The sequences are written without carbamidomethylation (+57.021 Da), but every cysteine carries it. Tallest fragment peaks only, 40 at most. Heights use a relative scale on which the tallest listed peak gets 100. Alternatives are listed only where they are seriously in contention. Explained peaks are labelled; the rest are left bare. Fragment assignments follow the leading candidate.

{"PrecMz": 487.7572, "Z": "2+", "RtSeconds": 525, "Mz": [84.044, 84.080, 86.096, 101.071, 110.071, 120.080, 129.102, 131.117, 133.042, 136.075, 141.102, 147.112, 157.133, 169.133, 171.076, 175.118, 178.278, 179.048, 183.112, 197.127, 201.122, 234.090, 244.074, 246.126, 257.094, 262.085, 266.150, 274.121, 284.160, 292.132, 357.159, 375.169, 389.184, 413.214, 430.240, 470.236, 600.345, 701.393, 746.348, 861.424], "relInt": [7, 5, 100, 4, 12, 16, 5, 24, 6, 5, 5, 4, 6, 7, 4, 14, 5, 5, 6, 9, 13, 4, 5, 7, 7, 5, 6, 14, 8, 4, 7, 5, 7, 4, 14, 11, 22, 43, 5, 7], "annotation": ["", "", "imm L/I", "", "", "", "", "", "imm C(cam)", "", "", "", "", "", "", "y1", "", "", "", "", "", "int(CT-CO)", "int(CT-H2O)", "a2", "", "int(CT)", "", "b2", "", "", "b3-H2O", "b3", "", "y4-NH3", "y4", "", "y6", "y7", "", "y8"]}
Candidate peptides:
  ICTIGPASR, 99%
Precursor mass error: -1.7 ppm | Backbone bonds with an ion: 5 of 8 | Protein match: Pyruvate kinase PKM (PKM, P14618) | Residues: 48-56 | Protein's organism: Homo sapiens | Measured neutral mass: 973.500 Da | Cleavage: one end was not made by the enzyme

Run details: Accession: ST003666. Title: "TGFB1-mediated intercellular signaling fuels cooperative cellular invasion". Sample species: Homo sapiens. Recorded for this sample: material: conditioned medium; strain: follower subpopulation. The protease here was trypsin. Acquired on Thermo Orbitrap Fusion Lumos Tribrid with HCD.